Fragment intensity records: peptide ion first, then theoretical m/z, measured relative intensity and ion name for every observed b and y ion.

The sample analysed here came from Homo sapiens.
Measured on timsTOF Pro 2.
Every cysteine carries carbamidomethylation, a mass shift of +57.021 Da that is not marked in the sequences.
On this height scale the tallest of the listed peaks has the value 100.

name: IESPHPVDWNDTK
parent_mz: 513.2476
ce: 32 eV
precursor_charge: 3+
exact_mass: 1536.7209
ProductMz;I(rel);assignment
1295.60;44;y11
974.46;38;y8
877.41;38;y7
778.34;20;y6
712.83;62;y12++
696.31;24;b12++
663.31;28;y5
661.33;42;b6
556.26;90;y9++
477.23;39;y4
363.19;100;y3
248.16;58;y2
$$$$

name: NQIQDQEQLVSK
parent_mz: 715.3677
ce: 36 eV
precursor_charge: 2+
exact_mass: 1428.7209
ProductMz;I(rel);assignment
1196.59;70;b10
1187.63;28;y10
1074.54;10;y9
984.44;50;b8
946.48;30;y8
831.46;34;y7
703.40;69;y6
356.19;100;b3
$$$$

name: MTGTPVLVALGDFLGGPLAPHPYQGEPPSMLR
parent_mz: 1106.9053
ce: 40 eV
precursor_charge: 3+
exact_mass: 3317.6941
ProductMz;I(rel);assignment
1168.58;30;y22++
1140.07;64;y21++
1009.02;70;y19++
983.56;40;b10
870.47;26;b9
799.44;85;b8
700.38;100;y6
587.29;35;b6
$$$$